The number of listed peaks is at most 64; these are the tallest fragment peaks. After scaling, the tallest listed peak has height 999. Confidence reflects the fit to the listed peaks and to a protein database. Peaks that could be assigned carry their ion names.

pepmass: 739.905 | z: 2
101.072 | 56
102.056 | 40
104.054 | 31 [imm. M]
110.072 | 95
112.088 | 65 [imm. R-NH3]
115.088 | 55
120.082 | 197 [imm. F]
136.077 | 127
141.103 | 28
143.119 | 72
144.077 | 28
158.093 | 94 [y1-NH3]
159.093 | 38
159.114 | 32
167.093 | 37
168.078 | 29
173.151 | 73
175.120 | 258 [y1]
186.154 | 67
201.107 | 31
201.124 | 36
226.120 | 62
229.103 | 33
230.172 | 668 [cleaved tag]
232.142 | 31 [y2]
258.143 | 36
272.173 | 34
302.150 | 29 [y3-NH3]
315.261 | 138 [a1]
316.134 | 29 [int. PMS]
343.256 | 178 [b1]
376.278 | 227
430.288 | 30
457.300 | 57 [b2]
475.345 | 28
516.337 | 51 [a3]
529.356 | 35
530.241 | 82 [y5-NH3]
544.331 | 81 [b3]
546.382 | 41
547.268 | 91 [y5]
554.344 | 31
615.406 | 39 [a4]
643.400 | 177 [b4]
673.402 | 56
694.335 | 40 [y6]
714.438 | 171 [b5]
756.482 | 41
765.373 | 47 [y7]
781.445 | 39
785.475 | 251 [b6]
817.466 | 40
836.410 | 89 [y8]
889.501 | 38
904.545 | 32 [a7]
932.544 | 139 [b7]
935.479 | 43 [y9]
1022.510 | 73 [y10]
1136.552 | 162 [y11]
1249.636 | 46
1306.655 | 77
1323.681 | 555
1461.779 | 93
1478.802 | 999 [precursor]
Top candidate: [TMT6plex]-LNSVAAFPMSGR
ID confidence: secure, 99%
Mods: a TMT 6/10/11-plex tag on the N-terminus; Theoretical neutral mass: 1477.7914 Da; Cleavages seen: 9 of 11; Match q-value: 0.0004; Source protein: Putative glutamate--cysteine ligase 2 (H16_A3627, Q0K5N7); Organism: Cupriavidus necator; Precursor neutral mass: 1477.795 Da

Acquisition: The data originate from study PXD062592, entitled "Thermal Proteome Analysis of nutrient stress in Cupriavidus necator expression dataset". Species: Cupriavidus necator H16. Experimental condition: strain: H16; material: cells. Protease used: trypsin. The instrument used was Q Exactive. Processing: isotope clusters collapsed and converted to charge 1; other peaks left as measured.